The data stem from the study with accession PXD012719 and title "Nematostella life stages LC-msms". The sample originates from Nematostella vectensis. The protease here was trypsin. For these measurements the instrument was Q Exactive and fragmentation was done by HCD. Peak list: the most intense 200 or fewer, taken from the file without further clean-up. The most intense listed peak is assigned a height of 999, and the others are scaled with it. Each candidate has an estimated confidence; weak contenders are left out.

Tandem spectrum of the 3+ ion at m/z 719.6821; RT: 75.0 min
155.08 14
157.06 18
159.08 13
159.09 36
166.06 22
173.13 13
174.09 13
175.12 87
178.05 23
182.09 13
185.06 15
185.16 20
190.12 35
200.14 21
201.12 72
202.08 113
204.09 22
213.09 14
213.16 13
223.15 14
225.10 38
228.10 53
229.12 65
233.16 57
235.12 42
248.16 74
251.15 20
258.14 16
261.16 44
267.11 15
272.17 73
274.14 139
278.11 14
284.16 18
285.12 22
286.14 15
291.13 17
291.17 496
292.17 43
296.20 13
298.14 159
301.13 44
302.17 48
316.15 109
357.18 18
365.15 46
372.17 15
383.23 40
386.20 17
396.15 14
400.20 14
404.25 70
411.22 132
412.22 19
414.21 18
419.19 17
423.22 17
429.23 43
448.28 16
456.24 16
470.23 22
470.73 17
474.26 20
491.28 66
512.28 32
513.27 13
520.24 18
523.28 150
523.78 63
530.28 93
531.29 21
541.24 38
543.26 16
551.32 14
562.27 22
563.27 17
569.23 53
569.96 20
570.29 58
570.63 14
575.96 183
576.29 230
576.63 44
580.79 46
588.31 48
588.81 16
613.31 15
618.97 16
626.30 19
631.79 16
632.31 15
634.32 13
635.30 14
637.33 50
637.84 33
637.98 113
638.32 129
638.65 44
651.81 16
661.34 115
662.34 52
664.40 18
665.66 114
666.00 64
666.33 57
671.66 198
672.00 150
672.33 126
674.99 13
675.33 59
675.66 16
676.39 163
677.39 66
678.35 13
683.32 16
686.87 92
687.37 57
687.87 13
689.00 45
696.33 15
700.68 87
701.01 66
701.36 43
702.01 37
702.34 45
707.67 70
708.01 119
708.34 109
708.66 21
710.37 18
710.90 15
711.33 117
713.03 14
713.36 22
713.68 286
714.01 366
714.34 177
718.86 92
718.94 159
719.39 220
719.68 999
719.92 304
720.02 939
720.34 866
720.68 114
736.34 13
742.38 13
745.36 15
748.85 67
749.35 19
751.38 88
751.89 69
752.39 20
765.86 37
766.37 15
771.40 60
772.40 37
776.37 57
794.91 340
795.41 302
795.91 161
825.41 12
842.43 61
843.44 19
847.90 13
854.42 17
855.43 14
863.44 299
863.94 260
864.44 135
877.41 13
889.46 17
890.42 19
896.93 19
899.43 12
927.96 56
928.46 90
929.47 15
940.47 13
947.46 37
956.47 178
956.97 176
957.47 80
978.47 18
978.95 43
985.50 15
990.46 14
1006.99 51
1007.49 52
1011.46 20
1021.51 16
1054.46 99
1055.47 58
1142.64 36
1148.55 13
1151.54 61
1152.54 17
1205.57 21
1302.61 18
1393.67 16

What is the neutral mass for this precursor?
Neutral mass: 2156.024 Da; formula: (m/z − 1.00728) × 3.

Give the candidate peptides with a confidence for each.
GSTGEHSEVIDRIDVSNWR, 0.99

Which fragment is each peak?
159.09 imm W, 175.12 y1+, 228.10 b3-H2O+, 285.12 b6++, 298.14 int(SEV-H2O), 316.15 int(SEV), 429.23 int(SEVI), 523.28 y8++, 523.78 y8++ isotope, 541.24 a6+, 562.27 y4+, 569.23 b6+, 580.79 y9++, 637.33 y10++, 637.84 y10++ isotope, 637.98 y16+++, 638.32 y16+++ isotope, 638.65 y16+++ 2nd isotope, 661.34 y5+, 662.34 y5+ isotope, 671.66 y17+++, 672.00 y17+++ isotope, 672.33 y17+++ 2nd isotope, 678.35 y11-NH3++, 686.87 y11++, 687.37 y11++ isotope, 687.87 y11++ 2nd isotope, 700.68 y18+++, 701.01 y18+++ isotope, 713.68 p-H2O+++, 714.01 p-H2O+++ isotope, 714.34 p-H2O+++ 2nd isotope, 719.68 p+++, 720.02 p+++ isotope, 742.38 y12-H2O++, 748.85 b14++, 749.35 b14++ isotope, 751.38 y12++, 776.37 y6+, 794.91 y13++, 795.41 y13++ isotope, 795.91 y13++ 2nd isotope, 854.42 y14-H2O++, 863.44 y14++, 863.94 y14++ isotope, 864.44 y14++ 2nd isotope, 889.46 y7+, 927.96 y15++, 928.46 y15++ isotope, 947.46 y16-H2O++, 956.47 y16++, 956.97 y16++ isotope, 957.47 y16++ 2nd isotope, 1006.99 y17++, 1007.49 y17++ isotope